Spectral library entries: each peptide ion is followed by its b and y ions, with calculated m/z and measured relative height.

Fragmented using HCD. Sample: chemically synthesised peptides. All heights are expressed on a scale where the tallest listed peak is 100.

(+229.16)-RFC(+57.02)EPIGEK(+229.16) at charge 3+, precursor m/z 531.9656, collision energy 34
1. 193.639 5 [b(1)²⁺]
2. 267.173 3 [b(2)²⁺]
3. 347.189 10 [b(3)²⁺]
4. 376.276 23 [y(1)]
5. 386.742 17 [y(5)²⁺]
6. 411.710 100 [b(4)²⁺]
7. 460.237 58 [b(5)²⁺]
8. 505.318 10 [y(2)]
9. 516.779 37 [b(6)²⁺]
10. 533.340 3 [b(2)]
11. 545.289 8 [b(7)²⁺]
12. 562.340 87 [y(3)]
13. 609.811 7 [b(8)²⁺]
14. 675.424 10 [y(4)]
15. 772.477 28 [y(5)]
16. 822.413 6 [b(4)]
17. 1032.550 1 [b(6)]

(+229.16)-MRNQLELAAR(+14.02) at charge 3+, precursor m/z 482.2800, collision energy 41
1. 189.135 100 [y(1)]
2. 259.160 12 [b(2)²⁺]
3. 260.172 8 [y(2)]
4. 316.181 15 [b(3)²⁺]
5. 331.209 24 [y(3)]
6. 361.211 14 [b(1)]
7. 380.210 10 [b(4)²⁺]
8. 436.752 7 [b(5)²⁺]
9. 444.293 36 [y(4)]
10. 501.274 46 [b(6)²⁺]
11. 517.312 6 [b(2)]
12. 557.816 11 [b(7)²⁺]
13. 573.336 33 [y(5)]
14. 593.334 5 [b(8)²⁺]
15. 631.355 14 [b(3)]
16. 686.420 14 [y(6)]
17. 928.521 9 [y(8)]
18. 1001.540 7 [b(6)]

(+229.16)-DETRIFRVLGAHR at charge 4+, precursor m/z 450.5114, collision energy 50
1. 156.593 4 [y(2)²⁺]
2. 175.119 100 [y(1)]
3. 312.178 9 [y(2)]
4. 345.197 87 [b(1)]
5. 366.198 34 [b(4)²⁺]
6. 383.215 8 [y(3)]
7. 416.242 5 [b(8)³⁺]
8. 422.740 4 [b(5)²⁺]
9. 440.236 35 [y(4)]
10. 474.240 29 [b(2)]
11. 478.283 5 [y(8)²⁺]
12. 496.274 6 [b(6)²⁺]
13. 534.825 3 [y(9)²⁺]
14. 553.320 20 [y(5)]
15. 575.287 5 [b(3)]
16. 652.389 7 [y(6)]

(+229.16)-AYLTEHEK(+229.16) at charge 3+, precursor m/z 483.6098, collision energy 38
1. 301.207 17 [b(1)]
2. 321.692 53 [y(3)²⁺]
3. 376.276 79 [y(1)]
4. 386.214 4 [y(4)²⁺]
5. 436.737 6 [y(5)²⁺]
6. 464.271 50 [b(2)]
7. 472.756 10 [b(6)²⁺]
8. 493.279 3 [y(6)²⁺]
9. 505.318 100 [y(2)]
10. 537.277 5 [b(7)²⁺]
11. 574.811 3 [y(7)²⁺]
12. 577.355 34 [b(3)]
13. 642.377 26 [y(3)]
14. 678.402 31 [b(4)]
15. 771.420 8 [y(4)]
16. 807.445 41 [b(5)]
17. 872.468 5 [y(5)]

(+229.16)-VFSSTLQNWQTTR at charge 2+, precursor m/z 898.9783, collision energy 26
1. 175.119 21 [y(1)]
2. 276.167 6 [y(2)]
3. 329.239 100 [b(1)]
4. 377.214 10 [y(3)]
5. 476.307 37 [b(2)]
6. 505.273 8 [y(4)]
7. 563.339 19 [b(3)]
8. 650.371 12 [b(4)]
9. 691.352 8 [y(5)]
10. 734.863 2 [y(12)²⁺]
11. 751.419 16 [b(5)]
12. 805.395 13 [y(6)]
13. 864.503 20 [b(6)]
14. 933.454 18 [y(7)]
15. 992.561 17 [b(7)]
16. 1046.538 10 [y(8)]
17. 1106.604 14 [b(8)]
18. 1147.585 10 [y(9)]
19. 1234.617 13 [y(10)]
20. 1292.684 7 [b(9)]
21. 1321.650 23 [y(11)]
22. 1420.742 6 [b(10)]
23. 1468.718 49 [y(12)]
24. 1521.790 3 [b(11)]
25. 1622.838 4 [b(12)]

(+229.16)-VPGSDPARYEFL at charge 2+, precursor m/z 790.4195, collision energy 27
1. 279.170 2 [y(2)]
2. 329.239 100 [b(1)]
3. 505.285 4 [b(8)²⁺]
4. 626.304 5 [y(11)²⁺]
5. 651.338 11 [b(10)²⁺]
6. 685.372 86 [b(5)]
7. 724.872 7 [b(11)²⁺]
8. 895.467 70 [y(7)]
9. 1251.600 35 [y(11)]

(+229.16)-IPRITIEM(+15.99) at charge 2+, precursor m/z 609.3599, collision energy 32
1. 166.053 13 [y(1)]
2. 295.096 7 [y(2)]
3. 343.254 46 [b(1)]
4. 355.250 2 [b(4)²⁺]
5. 405.774 9 [b(5)²⁺]
6. 440.307 4 [b(2)]
7. 462.316 10 [b(6)²⁺]
8. 526.837 100 [b(7)²⁺]
9. 596.408 4 [b(3)]
10. 810.540 3 [b(5)]
11. 875.466 55 [y(7)]
12. 923.624 6 [b(6)]
13. 1052.667 11 [b(7)]

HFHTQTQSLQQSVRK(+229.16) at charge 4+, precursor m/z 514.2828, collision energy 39
1. 211.600 7 [b(3)²⁺]
2. 262.124 7 [b(4)²⁺]
3. 285.135 21 [b(2)]
4. 326.154 11 [b(5)²⁺]
5. 359.742 4 [y(4)²⁺]
6. 376.276 15 [y(1)]
7. 376.677 5 [b(6)²⁺]
8. 422.194 7 [b(3)]
9. 423.772 10 [y(5)²⁺]
10. 440.707 4 [b(7)²⁺]
11. 475.229 2 [b(12)³⁺]
12. 487.801 36 [y(6)²⁺]
13. 523.241 6 [b(4)]
14. 544.343 23 [y(7)²⁺]
15. 587.859 100 [y(8)²⁺]
16. 651.888 34 [y(9)²⁺]
17. 702.412 33 [y(10)²⁺]

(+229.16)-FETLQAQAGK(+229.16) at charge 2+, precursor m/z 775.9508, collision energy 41
1. 376.276 24 [y(1)]
2. 377.239 61 [b(1)]
3. 433.297 52 [y(2)]
4. 504.334 44 [y(3)]
5. 506.281 100 [b(2)]
6. 607.329 98 [b(3)]
7. 632.393 21 [y(4)]
8. 703.430 36 [y(5)]
9. 720.413 46 [b(4)]
10. 831.489 14 [y(6)]
11. 848.472 64 [b(5)]
12. 919.509 24 [b(6)]
13. 944.573 6 [y(7)]
14. 1045.620 4 [y(8)]
15. 1047.567 14 [b(7)]
16. 1118.604 2 [b(8)]
17. 1174.663 4 [y(9)]

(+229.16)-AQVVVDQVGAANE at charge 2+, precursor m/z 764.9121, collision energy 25
1. 148.060 20 [y(1)]
2. 262.103 100 [y(2)]
3. 333.140 41 [y(3)]
4. 461.199 53 [y(5)]
5. 528.334 22 [b(3)]
6. 560.267 26 [y(6)]
7. 627.403 35 [b(4)]
8. 726.471 76 [b(5)]
9. 841.498 35 [b(6)]
10. 969.557 92 [b(7)]
11. 1068.625 100 [b(8)]
12. 1196.684 49 [b(10)]
13. 1267.721 41 [b(11)]

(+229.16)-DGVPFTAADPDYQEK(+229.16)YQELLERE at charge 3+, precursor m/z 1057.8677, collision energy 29
1. 304.162 5 [y(2)]
2. 345.197 9 [b(1)]
3. 402.219 10 [b(2)]
4. 433.204 1 [y(3)]
5. 501.287 50 [b(3)]
6. 546.288 2 [y(4)]
7. 659.372 4 [y(5)]
8. 718.901 7 [y(9)²⁺]
9. 745.408 3 [b(5)]
10. 783.422 2 [y(10)²⁺]
11. 788.415 1 [y(6)]
12. 846.456 3 [b(6)]
13. 847.452 2 [y(11)²⁺]
14. 916.473 2 [y(7)]
15. 917.493 2 [b(7)]
16. 928.983 26 [y(12)²⁺]
17. 988.530 2 [b(8)]
18. 1035.023 100 [y(14)²⁺]
19. 1047.033 2 [b(15)²⁺]
20. 1079.537 2 [y(8)]
21. 1092.536 2 [y(15)²⁺]
22. 1103.557 35 [b(9)]
23. 1128.055 1 [y(16)²⁺]
24. 1128.565 2 [b(16)²⁺]
25. 1163.574 1 [y(17)²⁺]
26. 1214.098 1 [y(18)²⁺]
27. 1257.115 2 [b(18)²⁺]
28. 1315.637 4 [b(11)]
29. 1336.158 13 [y(20)²⁺]
30. 1414.203 2 [y(22)²⁺]

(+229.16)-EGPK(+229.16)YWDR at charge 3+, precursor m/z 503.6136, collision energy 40
1. 175.119 100 [y(1)]
2. 290.146 5 [y(2)]
3. 359.213 19 [b(1)]
4. 416.234 13 [b(2)]
5. 435.776 36 [b(4)²⁺]
6. 476.225 5 [y(3)]
7. 517.308 20 [b(5)²⁺]
8. 547.303 5 [y(6)²⁺]
9. 575.814 21 [y(7)²⁺]
10. 610.347 4 [b(6)²⁺]
11. 639.289 6 [y(4)]
12. 667.861 25 [b(7)²⁺]
13. 1150.621 1 [y(7)]